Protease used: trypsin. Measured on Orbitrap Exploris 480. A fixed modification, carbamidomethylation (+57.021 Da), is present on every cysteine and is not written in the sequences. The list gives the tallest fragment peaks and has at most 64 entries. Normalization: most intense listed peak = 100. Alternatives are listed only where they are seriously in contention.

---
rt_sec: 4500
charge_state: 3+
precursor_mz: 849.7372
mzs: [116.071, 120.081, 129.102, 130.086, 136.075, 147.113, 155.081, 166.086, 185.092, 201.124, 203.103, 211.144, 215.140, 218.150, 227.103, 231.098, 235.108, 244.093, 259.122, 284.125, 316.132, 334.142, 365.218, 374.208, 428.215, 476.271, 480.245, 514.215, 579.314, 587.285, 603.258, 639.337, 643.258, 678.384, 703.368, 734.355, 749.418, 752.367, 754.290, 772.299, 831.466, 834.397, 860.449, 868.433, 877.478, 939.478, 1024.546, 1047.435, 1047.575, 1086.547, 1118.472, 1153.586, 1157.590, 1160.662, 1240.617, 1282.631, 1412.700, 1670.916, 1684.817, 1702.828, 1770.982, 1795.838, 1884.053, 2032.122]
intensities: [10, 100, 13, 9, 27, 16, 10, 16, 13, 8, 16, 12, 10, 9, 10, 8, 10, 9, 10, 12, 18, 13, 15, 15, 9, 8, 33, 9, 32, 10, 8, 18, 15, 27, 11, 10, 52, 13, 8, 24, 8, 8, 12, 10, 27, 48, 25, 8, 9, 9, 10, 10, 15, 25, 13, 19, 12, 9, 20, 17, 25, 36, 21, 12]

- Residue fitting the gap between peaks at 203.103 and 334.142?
  A gap of 131.039 fits methionine (M), residue mass 131.040.

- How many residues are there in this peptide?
  Length: 23 residues.

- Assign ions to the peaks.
  120.081 (immonium F) | 749.418 (y7) | 1795.838 (y16) | 480.245 (y4) | 579.314 (y5) | 877.478 (y8) | 678.384 (y6) | 1024.546 (y9) | 1282.631 (y11) | 316.132 (b3-H2O) | 147.113 (y1) | 203.103 (b2) | 643.258 (internal-PGETEE) | 365.218 (y3) | 752.367 (b7) | 185.092 (b2-H2O) | 334.142 (b3) | 129.102 (y1-H2O) | 860.449 (y8-NH3) | 284.125 (internal-PGE) | 215.140 (internal-IT) | 734.355 (b7-H2O) | 155.081 (internal-PG) | 1153.586 (y10) | 587.285 (b6-H2O) | 218.150 (y2) | 130.086 (y1-NH3) | 514.215 (internal-PGETE) | 201.124 (y2-NH3) | 231.098 (internal-ET)

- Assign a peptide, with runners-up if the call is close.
  * TTMITGFPGETEEEFQAVVDFAK (near certain)